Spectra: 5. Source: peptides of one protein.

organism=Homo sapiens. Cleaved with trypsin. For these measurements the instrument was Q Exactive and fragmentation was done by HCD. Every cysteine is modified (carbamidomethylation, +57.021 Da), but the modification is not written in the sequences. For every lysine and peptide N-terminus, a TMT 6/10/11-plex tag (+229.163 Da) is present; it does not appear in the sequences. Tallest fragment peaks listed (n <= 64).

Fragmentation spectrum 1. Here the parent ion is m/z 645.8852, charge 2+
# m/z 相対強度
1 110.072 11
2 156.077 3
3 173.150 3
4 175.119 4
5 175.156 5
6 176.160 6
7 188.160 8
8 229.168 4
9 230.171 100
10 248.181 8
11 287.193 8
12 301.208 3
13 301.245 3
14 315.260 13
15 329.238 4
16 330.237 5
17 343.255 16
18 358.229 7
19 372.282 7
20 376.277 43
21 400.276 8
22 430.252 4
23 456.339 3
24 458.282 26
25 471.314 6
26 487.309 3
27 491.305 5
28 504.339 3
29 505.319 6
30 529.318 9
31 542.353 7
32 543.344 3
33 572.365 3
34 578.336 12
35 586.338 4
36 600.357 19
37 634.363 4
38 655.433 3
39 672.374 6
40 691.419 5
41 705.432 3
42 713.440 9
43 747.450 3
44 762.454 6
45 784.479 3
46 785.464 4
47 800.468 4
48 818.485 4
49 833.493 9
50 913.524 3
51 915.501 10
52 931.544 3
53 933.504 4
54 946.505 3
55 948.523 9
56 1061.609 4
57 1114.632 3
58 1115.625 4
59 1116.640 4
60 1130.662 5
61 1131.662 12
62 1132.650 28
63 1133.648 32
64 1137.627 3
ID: IDAAISDK
Probability: 0.99
Fragment annotation: 230.171 cleaved tag, 315.260 a1, 343.255 b1, 376.277 y1, 458.282 b2, 491.305 y2, 529.318 b3, 572.365 a4, 578.336 y3, 600.357 b4, 691.419 y4, 713.440 b5, 762.454 y5, 800.468 b6, 833.493 y6, 915.501 b7, 948.523 y7
Likely interfering peptide: GALALEEK (2+), giving 358.229 b2, 471.314 b3, 505.319 y2, 542.353 b4, 634.363 y3, 655.433 b5, 747.450 y4, 784.479 b6, 818.485 y5, 913.524 b7

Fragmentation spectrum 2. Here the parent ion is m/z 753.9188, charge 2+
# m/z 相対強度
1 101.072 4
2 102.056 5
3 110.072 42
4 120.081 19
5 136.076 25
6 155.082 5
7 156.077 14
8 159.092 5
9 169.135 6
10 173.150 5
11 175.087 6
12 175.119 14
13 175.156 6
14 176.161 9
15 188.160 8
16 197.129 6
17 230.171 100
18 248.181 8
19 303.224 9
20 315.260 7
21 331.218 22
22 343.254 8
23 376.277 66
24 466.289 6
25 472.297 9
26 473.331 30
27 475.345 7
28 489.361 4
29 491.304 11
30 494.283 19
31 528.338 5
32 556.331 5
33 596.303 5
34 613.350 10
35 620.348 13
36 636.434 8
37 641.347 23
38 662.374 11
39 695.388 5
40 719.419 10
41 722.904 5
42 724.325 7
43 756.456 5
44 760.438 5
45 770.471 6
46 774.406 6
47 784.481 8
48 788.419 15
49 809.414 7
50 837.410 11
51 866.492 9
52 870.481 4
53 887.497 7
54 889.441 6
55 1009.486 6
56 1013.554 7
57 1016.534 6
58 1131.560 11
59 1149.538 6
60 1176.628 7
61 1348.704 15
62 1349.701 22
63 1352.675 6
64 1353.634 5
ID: TYFFVEDK
Probability: 0.99
Fragment annotation: 102.056 immonium E, 120.081 immonium F, 136.076 immonium Y, 230.171 cleaved tag, 303.224 a1, 331.218 b1, 376.277 y1, 466.289 a2, 491.304 y2, 494.283 b2, 613.350 a3, 620.348 y3, 641.347 b3, 719.419 y4, 788.419 b4, 866.492 y5, 887.497 b5, 1013.554 y6, 1016.534 b6, 1131.560 b7, 1176.628 y7

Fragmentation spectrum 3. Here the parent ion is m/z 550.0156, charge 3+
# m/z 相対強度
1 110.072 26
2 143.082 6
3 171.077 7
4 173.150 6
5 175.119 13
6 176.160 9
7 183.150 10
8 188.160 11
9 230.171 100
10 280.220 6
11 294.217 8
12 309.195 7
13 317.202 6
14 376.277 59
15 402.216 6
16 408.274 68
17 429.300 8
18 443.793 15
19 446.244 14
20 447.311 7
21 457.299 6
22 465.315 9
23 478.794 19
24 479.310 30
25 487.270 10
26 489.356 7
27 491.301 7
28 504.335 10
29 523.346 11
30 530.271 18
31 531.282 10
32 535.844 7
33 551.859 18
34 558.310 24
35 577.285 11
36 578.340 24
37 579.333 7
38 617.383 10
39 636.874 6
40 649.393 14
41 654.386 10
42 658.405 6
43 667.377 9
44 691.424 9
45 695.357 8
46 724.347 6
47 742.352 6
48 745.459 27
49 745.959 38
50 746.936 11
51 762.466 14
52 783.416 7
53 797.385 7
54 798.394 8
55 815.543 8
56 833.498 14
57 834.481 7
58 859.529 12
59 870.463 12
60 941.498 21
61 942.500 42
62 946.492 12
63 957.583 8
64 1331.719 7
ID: KIDAAISDK
Probability: 0.99
Fragment annotation: 230.171 cleaved tag, 294.217 b1++, 376.277 y1, 408.274 b3++, 443.793 b4++, 479.310 b5++, 491.301 y2, 535.844 b6++, 578.340 y3, 636.874 b8++, 691.424 y4, 762.466 y5, 815.543 b3, 833.498 y6

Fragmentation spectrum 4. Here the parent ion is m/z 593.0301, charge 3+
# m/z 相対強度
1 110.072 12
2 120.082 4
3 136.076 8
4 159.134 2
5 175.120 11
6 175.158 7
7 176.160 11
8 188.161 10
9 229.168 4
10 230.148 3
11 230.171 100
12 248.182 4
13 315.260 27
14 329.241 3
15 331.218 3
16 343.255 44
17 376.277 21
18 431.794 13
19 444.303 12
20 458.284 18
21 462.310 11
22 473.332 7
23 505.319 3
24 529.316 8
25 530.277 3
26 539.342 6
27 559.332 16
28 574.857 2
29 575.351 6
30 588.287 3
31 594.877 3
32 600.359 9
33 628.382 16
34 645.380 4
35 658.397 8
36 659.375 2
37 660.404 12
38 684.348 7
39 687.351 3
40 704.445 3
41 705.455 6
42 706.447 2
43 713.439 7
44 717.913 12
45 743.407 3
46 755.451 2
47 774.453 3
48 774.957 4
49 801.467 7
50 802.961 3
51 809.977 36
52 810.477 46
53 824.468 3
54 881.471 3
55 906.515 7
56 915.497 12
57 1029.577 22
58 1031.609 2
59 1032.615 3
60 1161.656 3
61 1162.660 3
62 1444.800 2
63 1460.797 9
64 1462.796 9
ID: IDAAISDKEK
Probability: 0.99
Fragment annotation: 230.171 cleaved tag, 315.260 a1, 343.255 b1, 376.277 y1, 431.794 y3++, 458.284 b2, 505.319 y2, 529.316 b3, 600.359 b4, 660.404 y8++, 713.439 b5, 717.913 y9++, 915.497 b7

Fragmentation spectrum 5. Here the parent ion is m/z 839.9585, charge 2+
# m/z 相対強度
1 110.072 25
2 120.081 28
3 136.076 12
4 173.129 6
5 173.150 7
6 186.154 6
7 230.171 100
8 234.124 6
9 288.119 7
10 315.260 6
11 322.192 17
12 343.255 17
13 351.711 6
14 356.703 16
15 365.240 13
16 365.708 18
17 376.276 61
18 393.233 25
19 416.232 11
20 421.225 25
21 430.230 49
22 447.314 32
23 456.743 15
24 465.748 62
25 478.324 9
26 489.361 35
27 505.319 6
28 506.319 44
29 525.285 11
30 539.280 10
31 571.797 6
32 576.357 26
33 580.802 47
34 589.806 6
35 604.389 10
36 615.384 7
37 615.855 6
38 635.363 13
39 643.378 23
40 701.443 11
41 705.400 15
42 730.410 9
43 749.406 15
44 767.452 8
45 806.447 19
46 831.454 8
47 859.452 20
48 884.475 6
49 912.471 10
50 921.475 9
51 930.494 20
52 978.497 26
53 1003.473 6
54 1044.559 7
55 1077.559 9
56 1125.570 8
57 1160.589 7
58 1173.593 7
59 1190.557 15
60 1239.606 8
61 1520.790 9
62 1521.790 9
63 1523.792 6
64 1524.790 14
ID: YLENYYDLK
Probability: 0.99
Fragment annotation: 136.076 immonium Y, 230.171 cleaved tag, 365.240 a1, 376.276 y1, 393.233 b1, 478.324 a2, 489.361 y2, 506.319 b2, 604.389 y3, 635.363 b3, 749.406 b4, 767.452 y4, 831.454 p-NH3++, 884.475 a5, 912.471 b5, 1044.559 y6, 1173.593 y7, 1190.557 b7

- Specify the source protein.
  Stromelysin-1 (MMP3, P08254).

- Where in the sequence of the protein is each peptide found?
  YLENYYDLK (37-45), KIDAAISDK (387-395), IDAAISDK (388-395), IDAAISDKEK (388-397), TYFFVEDK (400-407).

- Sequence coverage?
  covered=28; length=477 residues; coverage=6%